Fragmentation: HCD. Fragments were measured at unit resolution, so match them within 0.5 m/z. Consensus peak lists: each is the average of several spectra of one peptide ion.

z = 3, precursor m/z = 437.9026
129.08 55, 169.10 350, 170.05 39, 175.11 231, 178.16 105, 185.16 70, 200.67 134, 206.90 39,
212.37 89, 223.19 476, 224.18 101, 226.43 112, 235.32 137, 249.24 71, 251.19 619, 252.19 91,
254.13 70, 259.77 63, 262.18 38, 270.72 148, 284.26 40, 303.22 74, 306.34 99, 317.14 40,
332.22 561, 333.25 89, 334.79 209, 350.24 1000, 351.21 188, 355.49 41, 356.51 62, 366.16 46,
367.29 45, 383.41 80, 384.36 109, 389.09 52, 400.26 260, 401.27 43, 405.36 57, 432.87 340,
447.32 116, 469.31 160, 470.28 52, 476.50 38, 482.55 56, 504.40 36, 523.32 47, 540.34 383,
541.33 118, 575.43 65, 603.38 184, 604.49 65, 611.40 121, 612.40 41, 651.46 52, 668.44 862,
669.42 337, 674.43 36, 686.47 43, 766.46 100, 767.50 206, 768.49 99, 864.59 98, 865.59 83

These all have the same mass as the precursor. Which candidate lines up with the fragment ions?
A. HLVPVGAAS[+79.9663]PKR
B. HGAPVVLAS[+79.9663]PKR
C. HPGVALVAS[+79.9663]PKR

It's A: HLVPVGAAS[+79.9663]PKR. b and y ions with a match: 16 for A, 7 for B and 8 for C.

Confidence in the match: 0.99
Peak assignments:
ion	m/z
y1	175.11
y3^2	200.67
a2	223.19
y4-98^2	235.32
b2	251.19
y5-98^2	270.72
y4^2	284.26
y2	303.22
y6-98^2	306.34
b3-18	332.22
y7-98^2	334.79
b3	350.24
b3 13C	351.21
y3	400.26
y3 13C	401.27
b4	447.32
y4-98	469.31
y4-98 13C	470.28
y10-98^2	482.55
y5-98	540.34
y5-98 13C	541.33
b6	603.38
b6 13C	604.49
y6-98	611.40
y6-98 13C	612.40
y7-98	668.44
y7-98 13C	669.42
b7	674.43
y7	766.46
y8-98	767.50
y8-98 13C	768.49
y9-98	864.59